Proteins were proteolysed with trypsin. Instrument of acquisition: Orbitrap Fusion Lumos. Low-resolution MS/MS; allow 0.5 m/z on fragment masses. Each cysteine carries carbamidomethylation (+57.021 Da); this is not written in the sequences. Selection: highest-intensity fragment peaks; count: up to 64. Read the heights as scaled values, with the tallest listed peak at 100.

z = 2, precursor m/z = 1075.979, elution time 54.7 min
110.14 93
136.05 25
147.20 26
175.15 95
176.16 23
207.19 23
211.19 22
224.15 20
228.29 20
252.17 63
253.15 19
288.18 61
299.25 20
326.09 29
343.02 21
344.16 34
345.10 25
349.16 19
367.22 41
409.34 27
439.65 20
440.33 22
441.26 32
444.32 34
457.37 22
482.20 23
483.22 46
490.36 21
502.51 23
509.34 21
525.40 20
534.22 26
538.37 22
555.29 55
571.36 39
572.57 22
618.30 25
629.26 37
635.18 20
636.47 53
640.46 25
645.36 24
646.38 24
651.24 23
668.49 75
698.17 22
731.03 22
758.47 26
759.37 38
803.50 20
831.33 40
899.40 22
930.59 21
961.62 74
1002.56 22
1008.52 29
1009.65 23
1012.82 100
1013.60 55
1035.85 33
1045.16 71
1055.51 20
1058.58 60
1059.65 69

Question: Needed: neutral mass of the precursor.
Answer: First m/z − 1.00728, then × 2: 2149.943 Da.

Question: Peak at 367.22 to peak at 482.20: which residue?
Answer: The residue matching the gap of 114.98 is aspartate (D), residue mass 115.03.

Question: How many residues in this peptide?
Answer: 18 amino acid residues.

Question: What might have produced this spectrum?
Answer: HNDDYLSAYAHNDTM(+15.99)LVR
Reliability: high

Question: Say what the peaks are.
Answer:
m/z 136.05: immonium Y
m/z 175.15: y1
m/z 224.15: a2
m/z 252.17: b2
m/z 349.16: b3-H2O
m/z 367.22: b3
m/z 482.20: b4
m/z 534.22: y4
m/z 618.30: y10²⁺ or y5-NH3
m/z 645.36: b5
m/z 758.47: b6
m/z 899.40: b8-NH3
m/z 1055.51: y9-NH3